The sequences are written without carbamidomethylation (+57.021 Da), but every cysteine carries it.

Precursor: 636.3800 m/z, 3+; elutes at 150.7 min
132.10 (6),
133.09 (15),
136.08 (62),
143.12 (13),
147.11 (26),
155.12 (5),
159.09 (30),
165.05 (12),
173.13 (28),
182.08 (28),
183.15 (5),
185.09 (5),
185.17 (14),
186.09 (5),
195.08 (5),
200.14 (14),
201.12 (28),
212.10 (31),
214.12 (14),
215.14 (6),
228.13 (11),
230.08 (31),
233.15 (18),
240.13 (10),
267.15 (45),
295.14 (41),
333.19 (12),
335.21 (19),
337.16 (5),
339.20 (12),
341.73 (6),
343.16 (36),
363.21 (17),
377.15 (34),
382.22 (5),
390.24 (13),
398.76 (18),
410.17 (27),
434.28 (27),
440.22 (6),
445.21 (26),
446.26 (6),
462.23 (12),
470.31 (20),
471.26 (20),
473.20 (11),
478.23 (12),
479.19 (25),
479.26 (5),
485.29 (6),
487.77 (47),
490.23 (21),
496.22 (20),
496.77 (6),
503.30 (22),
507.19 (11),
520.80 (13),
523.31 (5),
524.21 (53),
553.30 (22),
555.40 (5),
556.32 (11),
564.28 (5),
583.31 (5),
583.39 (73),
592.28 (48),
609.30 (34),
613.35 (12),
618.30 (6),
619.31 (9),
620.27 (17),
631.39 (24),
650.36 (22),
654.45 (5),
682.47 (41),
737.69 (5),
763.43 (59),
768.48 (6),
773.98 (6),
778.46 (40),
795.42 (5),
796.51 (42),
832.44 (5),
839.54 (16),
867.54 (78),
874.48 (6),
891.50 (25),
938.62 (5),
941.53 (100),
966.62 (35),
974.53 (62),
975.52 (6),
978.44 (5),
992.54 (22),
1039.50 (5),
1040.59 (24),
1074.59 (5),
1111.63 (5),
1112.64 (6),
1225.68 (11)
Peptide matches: {"TRLVLVNAVYFKGLWK": "almost certain, 99%"}
PTMs: none
Formula: C93H147N23O20
Calculated mass: 1906.1193 Da
Precursor mass error: -0.6 ppm
Cleavages seen: 11 of 15
Stretches of unproven order: T1-V4, G13-L14
Peak assignments:
m/z 136.08: imm(Y)
m/z 147.11: y1
m/z 159.09: imm(W)
m/z 333.19: y2
m/z 341.73: b6(2+)
m/z 390.24: b7-NH3(2+)
m/z 398.76: b7(2+)
m/z 434.28: b8(2+)
m/z 470.31: b4
m/z 471.26: y7(2+)
m/z 485.29: y4-H2O
m/z 503.30: y4
m/z 520.80: y8(2+)
m/z 555.40: a5
m/z 556.32: y9(2+)
m/z 583.39: b5
m/z 613.35: y10(2+)
m/z 631.39: y5
m/z 682.47: b6
m/z 778.46: y6
m/z 796.51: b7
m/z 839.54: a8
m/z 867.54: b8
m/z 941.53: y7
m/z 966.62: b9
m/z 1040.59: y8
m/z 1111.63: y9
m/z 1112.64: b10-NH3
m/z 1225.68: y10

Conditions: Taxon: Homo sapiens. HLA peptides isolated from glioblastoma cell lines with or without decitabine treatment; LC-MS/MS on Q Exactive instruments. Experimental condition: material: glioblastoma cell line cells. Acquired with HCD fragmentation.